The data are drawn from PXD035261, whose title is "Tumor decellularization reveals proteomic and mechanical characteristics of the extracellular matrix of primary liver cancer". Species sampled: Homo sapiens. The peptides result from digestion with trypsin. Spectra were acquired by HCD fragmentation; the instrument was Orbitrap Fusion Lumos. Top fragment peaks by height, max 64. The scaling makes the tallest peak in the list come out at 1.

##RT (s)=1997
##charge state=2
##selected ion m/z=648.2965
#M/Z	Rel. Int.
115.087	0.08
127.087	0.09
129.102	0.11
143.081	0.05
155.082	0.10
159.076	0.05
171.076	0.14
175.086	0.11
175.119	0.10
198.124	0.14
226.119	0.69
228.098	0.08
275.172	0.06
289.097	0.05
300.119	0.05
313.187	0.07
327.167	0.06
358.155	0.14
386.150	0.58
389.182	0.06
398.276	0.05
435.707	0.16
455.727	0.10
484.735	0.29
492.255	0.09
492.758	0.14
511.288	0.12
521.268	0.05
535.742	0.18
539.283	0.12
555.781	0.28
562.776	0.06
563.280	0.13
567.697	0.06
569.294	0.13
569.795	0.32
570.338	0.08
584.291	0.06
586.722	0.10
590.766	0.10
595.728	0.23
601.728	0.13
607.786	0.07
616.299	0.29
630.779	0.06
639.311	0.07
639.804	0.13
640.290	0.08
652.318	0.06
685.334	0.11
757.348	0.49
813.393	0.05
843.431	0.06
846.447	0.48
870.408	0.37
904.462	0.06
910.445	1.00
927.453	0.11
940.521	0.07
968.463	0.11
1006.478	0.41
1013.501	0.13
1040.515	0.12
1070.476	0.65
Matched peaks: 175.12 y1 | 198.12 a2 | 226.12 b2 | 358.16 a3 | 386.15 b3 | 455.73 y7^2 | 535.74 y8^2 | 590.77 y9-H2O^2 | 616.30 precursor-CH4SO^2 | 685.33 y5 | 813.39 y6 | 846.45 y7-CH4SO | 910.45 y7 | 1006.48 y8-CH4SO | 1070.48 y8
Sequence: PQC(+57.02)PQSIM(+15.99)YR
Match probability: 0.99
Elemental formula: C54H86N16O17S2 | Calculated monoisotopic mass: 1294.5798 Da | Mass error: -1.1 ppm | Cleavages seen: 5 of 9 | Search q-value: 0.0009 | Peptide ends: one end was not made by the enzyme